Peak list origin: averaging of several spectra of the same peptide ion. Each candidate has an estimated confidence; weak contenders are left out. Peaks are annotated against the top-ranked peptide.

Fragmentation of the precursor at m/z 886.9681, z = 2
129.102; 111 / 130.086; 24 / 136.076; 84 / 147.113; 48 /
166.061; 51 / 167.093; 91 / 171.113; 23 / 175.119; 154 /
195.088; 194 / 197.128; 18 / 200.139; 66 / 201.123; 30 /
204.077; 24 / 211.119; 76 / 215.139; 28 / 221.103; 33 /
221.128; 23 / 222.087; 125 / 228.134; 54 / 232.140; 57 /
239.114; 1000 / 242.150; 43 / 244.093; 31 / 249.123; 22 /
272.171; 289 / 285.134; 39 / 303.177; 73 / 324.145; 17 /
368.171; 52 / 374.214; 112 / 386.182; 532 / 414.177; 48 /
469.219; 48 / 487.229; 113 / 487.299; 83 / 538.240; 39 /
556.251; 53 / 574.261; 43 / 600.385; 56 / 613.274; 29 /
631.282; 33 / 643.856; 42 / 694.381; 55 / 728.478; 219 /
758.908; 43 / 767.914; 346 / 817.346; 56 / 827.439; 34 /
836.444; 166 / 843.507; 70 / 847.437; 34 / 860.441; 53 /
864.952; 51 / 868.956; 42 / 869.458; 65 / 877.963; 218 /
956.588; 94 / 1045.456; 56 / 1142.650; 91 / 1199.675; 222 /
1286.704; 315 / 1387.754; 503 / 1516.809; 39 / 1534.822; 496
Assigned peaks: b2 239.114, b3 386.182, y14 1387.754, y15 1534.822, y15(2+) 767.914, y13 1286.704, y12 1199.675, y7 728.478, precursor-H2O(2+) 877.963, y16(2+) 836.444, y1 175.119, b4 487.229, y4 374.214, y9 956.588, y11 1142.650, y5 487.299, a2 211.119, y3 303.177, y8 843.507, y2 232.140, b10 1045.456, y6 600.385, b8 817.346, y14(2+) 694.381, b5-H2O 556.251, b3-H2O 368.171, b4-H2O 469.219, b5 574.261, y15-H2O(2+) 758.908, y13(2+) 643.856, y15-H2O 1516.809, int(HF) 285.134, y16-H2O(2+) 827.439, b6 631.282, b2-H2O 221.103, int(GGE) 244.093, b6-H2O 613.274, int(FT-CO) 221.128, int(FT) 249.123
Best hit: THFTSGGELDKLLAAGR (almost certain)
Mods: none
Calculated monoisotopic mass: 1771.9217 Da
Cleavages seen: 15 of 16
Taxon: Escherichia coli
Order taken from the database: G7-E8

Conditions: This sample is of Escherichia coli origin. Fragmentation was done with HCD.